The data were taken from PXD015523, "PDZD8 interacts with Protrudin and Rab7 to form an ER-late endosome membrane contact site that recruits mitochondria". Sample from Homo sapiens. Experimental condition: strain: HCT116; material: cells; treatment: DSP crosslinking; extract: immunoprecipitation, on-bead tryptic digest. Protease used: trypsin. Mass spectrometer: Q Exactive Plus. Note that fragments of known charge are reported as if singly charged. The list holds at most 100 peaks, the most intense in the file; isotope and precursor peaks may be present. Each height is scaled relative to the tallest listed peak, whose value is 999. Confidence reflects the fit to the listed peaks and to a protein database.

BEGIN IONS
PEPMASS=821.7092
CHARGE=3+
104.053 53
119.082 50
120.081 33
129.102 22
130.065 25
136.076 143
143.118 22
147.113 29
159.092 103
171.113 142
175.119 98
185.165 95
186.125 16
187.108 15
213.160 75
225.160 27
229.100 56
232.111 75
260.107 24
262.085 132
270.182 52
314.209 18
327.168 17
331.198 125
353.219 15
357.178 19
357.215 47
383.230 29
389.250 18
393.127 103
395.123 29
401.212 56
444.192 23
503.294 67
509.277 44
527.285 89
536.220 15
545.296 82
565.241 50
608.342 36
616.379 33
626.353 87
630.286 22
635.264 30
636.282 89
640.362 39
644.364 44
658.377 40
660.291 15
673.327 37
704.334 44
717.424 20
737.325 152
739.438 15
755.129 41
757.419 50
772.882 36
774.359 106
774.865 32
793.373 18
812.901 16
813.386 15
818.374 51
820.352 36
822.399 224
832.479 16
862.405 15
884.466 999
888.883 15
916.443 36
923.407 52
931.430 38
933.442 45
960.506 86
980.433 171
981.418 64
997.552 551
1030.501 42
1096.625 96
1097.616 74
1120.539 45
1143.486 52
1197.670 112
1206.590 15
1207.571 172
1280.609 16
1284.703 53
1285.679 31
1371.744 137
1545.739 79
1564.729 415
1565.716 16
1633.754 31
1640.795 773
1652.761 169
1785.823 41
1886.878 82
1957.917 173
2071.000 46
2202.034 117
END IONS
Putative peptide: no confident match
Observed mass: 2462.106 Da